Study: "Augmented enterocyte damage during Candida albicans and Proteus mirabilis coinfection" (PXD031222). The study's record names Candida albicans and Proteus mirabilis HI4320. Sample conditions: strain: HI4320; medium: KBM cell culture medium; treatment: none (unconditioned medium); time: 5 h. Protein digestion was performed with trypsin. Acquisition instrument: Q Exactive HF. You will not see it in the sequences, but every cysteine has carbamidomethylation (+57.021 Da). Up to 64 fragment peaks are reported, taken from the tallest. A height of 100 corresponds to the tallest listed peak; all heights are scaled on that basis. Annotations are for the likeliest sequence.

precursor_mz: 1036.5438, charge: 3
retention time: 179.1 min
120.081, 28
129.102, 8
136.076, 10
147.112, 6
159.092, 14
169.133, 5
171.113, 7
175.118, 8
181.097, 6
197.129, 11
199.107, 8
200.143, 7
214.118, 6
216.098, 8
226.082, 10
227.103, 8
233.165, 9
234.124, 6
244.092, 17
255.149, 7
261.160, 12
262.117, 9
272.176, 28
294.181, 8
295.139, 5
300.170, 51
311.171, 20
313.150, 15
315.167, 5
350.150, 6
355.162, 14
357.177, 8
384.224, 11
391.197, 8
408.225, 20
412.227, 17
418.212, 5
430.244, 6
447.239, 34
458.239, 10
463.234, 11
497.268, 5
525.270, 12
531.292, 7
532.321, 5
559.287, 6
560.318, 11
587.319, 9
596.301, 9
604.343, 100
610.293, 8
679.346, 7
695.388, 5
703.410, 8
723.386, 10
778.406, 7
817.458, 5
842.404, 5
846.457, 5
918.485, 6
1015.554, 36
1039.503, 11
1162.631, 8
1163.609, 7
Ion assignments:
ion	m/z
y1	147.112
y2	294.181
y3	408.225
y5	604.343
y6	703.410
y7	817.458
y9	1015.554
y10	1162.631
b2	300.170
b3	447.239
b4	560.318
b5	723.386
y1-18	129.102
y3-17	391.197
y5-17	587.319
a2	272.176
a5	695.388
VP-28 internal	169.133
GI internal	171.113
PT-18 internal	181.097
VP internal	197.129
PT internal	199.107
VN internal	214.118
TN internal	216.098
NE-18 internal	226.082
PE internal	227.103
LF-28 internal	233.165
NF-28 internal	234.124
NE internal	244.092
LF internal	261.160
NF internal	262.117
PTN-18 internal	295.139
NVP internal	311.171
PTN internal	313.150
TVN internal	315.167
PEQ internal	355.162
NEL internal	357.177
PVNF internal	458.239
PEQGIA internal	596.301
imm. F	120.081
imm. Y	136.076
imm. W	159.092
ID: WLFIYPEQGIATVNELAFPTNVPVNFK
ID confidence: 90%
Competing matches: none
Calculated mass: 3106.6168 Da
Cleavages seen: 12 of 26
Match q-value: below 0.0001
Protein's organism: Proteus mirabilis
Neutral mass: 3106.610 Da